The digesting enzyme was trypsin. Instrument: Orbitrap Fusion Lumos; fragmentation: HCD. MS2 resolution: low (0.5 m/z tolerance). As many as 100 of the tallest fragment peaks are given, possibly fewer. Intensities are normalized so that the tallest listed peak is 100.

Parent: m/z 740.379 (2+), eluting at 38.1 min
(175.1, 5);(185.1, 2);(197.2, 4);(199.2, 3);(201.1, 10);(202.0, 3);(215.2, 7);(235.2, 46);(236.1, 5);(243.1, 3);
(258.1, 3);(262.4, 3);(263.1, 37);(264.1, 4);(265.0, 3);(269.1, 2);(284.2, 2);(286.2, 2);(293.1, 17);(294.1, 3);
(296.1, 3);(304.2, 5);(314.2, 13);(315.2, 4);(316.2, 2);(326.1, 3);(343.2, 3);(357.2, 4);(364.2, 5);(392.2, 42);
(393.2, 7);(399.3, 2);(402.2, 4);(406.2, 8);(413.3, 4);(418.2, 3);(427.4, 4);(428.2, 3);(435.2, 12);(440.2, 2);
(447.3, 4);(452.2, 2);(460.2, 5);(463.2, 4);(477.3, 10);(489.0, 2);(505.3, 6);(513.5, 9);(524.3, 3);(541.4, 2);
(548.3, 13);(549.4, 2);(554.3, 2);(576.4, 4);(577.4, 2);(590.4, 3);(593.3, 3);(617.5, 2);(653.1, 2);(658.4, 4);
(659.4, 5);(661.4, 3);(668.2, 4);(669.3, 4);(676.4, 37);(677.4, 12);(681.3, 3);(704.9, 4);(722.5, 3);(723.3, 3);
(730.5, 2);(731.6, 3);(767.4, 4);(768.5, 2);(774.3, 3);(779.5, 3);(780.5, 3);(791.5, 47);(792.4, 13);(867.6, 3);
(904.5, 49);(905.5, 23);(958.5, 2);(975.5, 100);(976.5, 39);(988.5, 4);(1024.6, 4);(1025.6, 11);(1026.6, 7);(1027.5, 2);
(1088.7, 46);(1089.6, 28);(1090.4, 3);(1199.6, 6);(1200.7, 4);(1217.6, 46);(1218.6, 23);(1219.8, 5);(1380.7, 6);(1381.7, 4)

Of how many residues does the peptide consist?
12 amino acid residues.

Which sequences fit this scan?
VYEIALDQIMER
Confidence in the match: 99%

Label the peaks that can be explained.
975.5 y8 | 904.5 y7 | 791.5 y6 | 235.2 a2 | 1217.6 y10 | 1088.7 y9 | 392.2 b3 | 976.5 y8 M+1 | 676.4 y5 | 263.1 b2 | 1089.6 y9 M+1 | 1218.6 y10 M+1 | 905.5 y7 M+1 | 548.3 y4 | 792.4 y6 M+1 | 677.4 y5 M+1 | 435.2 y3 | 477.3 a4 | 393.2 b3 M+1 | 1380.7 y11 | 1199.6 y10-H2O | 505.3 b4 | 175.1 y1 | 364.2 a3 | 304.2 y2 | 659.4 y5-NH3 | 658.4 y5-H2O | 1381.7 y11 M+1 | 576.4 b5 | 774.3 y6-NH3 | 661.4 a6 | 549.4 y4 M+1 | 286.2 y2-H2O | 958.5 y8-NH3